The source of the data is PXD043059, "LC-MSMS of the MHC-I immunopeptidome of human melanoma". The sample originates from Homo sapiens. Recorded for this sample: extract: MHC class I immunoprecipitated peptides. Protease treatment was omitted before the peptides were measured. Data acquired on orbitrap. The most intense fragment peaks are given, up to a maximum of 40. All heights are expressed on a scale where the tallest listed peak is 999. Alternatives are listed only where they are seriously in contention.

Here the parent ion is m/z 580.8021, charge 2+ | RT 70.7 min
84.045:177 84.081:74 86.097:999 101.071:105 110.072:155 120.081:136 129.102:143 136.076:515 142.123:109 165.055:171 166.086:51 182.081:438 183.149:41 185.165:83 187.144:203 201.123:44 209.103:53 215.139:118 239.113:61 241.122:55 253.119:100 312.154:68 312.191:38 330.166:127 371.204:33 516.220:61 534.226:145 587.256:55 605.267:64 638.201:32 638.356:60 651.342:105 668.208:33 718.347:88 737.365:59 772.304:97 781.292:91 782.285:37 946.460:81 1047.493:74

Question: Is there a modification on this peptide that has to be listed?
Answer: None to report.

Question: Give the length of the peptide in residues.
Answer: 10 residues.

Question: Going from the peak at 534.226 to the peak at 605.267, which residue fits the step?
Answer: The gap is 71.041, which matches alanine (A), residue mass 71.037.

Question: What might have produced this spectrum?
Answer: ITDLLAHTNY
Conf.: confident, 99%

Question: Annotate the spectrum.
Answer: imm(L/I) 86.097, imm(Y) 136.076, y1 182.081, a2 187.144, imm(H) 110.072, y4 534.226, b3 330.166, b2 215.139, y6 718.347, y8 946.460, y9 1047.493, b3-H2O 312.154, y5 605.267, y4-H2O 516.220, internal HT 239.113, y5-H2O 587.256, internal AH 209.103